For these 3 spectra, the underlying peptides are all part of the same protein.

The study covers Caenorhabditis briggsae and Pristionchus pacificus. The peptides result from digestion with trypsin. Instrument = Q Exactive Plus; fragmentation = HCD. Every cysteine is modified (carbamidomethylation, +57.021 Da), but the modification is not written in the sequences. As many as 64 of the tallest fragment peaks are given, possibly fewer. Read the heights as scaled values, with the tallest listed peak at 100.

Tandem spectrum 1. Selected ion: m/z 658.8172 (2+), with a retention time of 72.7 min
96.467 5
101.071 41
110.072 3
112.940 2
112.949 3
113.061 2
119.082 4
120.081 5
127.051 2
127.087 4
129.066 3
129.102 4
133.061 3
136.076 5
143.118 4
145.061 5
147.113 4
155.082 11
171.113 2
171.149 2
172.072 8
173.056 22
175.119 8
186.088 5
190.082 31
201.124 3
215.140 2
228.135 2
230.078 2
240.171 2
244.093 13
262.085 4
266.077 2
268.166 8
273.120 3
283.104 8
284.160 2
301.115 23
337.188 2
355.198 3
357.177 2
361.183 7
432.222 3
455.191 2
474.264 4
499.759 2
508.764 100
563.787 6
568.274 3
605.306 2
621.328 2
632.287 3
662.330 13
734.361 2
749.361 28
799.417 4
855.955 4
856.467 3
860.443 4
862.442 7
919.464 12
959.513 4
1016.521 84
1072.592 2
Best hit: DGQPGLSGMLGER
Probability correct: 99%
Explained peaks: 175.119: y_1; 361.183: y_3; 474.264: y_4; 605.306: y_5; 662.330: y_6; 749.361: y_7; 862.442: y_8; 919.464: y_9; 1016.521: y_10; 508.764: y_10++; 173.056: b_2; 301.115: b_3; 455.191: b_5; 568.274: b_6; 499.759: y_10-H2O++; 563.787: y_11-H2O++; 283.104: b_3-H2O; 145.061: a_2; 273.120: a_3; 127.087: int PG-CO; 143.118: int GL-CO; 155.082: int PG; 171.113: int GL; 186.088: int GQ; 201.124: int LS; 268.166: int PGL; 355.198: int PGLS; 101.071: immonium Q

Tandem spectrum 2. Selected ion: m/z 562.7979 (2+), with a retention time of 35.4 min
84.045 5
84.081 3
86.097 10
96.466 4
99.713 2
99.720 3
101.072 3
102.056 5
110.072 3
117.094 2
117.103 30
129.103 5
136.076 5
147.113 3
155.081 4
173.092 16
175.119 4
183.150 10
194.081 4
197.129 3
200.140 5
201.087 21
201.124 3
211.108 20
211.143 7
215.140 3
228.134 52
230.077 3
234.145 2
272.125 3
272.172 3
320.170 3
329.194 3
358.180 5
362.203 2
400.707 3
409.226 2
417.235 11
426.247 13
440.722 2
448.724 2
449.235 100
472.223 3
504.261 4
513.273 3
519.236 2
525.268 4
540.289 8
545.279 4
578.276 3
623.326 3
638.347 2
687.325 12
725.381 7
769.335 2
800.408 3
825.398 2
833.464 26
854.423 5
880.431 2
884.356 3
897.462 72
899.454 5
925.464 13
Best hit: VQPIM[Oxidation]NPPGR
Probability correct: 99%
Explained peaks: 175.119: y_1; 329.194: y_3; 426.247: y_4; 540.289: y_5; 687.325: y_6; 800.408: y_7; 400.707: y_7++; 897.462: y_8; 449.235: y_8++; 228.134: b_2; 623.326: y_6-CH4SO; 833.464: y_8-CH4SO; 880.431: y_8-NH3; 417.235: y_8-CH4SO++; 440.722: y_8-NH3++; 211.108: b_2-NH3; 200.140: a_2; 155.081: int PG; 183.150: int PI-CO; 211.143: int PI; 358.180: int PIM[Oxidation]; 472.223: int PIM[Oxidation]N; 84.045: immonium Q-NH3; 86.097: immonium L/I; 101.072: immonium Q
Apparently also in the isolation window: AEAESLYQSK (2+, m/z 563.28): 147.113: y_1; 201.087: b_2; 234.145: y_2; 272.125: b_3; 362.203: y_3; 525.268: y_4; 638.347: y_5; 725.381: y_6; 854.423: y_7; 925.464: y_8

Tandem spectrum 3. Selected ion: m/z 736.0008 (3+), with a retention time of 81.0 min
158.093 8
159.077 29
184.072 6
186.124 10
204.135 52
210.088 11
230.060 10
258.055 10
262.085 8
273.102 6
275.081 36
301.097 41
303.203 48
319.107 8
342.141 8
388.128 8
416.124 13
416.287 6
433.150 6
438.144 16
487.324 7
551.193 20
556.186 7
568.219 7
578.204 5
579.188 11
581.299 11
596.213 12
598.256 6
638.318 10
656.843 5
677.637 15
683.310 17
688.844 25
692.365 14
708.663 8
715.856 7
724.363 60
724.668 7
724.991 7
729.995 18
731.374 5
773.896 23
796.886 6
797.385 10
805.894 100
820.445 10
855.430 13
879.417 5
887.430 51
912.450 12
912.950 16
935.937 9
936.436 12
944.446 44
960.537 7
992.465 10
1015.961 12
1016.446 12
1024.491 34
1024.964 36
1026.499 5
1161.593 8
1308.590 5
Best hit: GTCNYYATNHGFWM[Oxidation]AIVGK
Probability correct: 99%
Explained peaks: 204.135: y_2; 303.203: y_3; 416.287: y_4; 487.324: y_5; 820.445: y_7; 1161.593: y_10; 581.299: y_10++; 638.318: y_11++; 688.844: y_12++; 724.363: y_13++; 805.894: y_14++; 887.430: y_15++; 944.446: y_16++; 683.310: y_17+++; 159.077: b_2; 319.107: b_3; 433.150: b_4; 596.213: b_5; 186.124: y_2-H2O; 960.537: y_9-CH4SO; 656.843: y_12-CH4SO++; 692.365: y_13-CH4SO++; 715.856: y_13-NH3++; 773.896: y_14-CH4SO++; 796.886: y_14-H2O++; 797.385: y_14-NH3++; 855.430: y_15-CH4SO++; 912.450: y_16-CH4SO++; 935.937: y_16-NH3++; 301.097: b_3-H2O; 416.124: b_4-NH3; 578.204: b_5-H2O; 579.188: b_5-NH3; 568.219: a_5; 729.995: precursor-H2O+++; 262.085: int TC; 275.081: int CN; 438.144: int CNY; 912.950: y_16-CH4SO++ isotope; 936.436: y_16-NH3++ isotope

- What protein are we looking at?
  Emb-9 (WBGene00092082, A0A2A6BQ56, Pristionchus pacificus).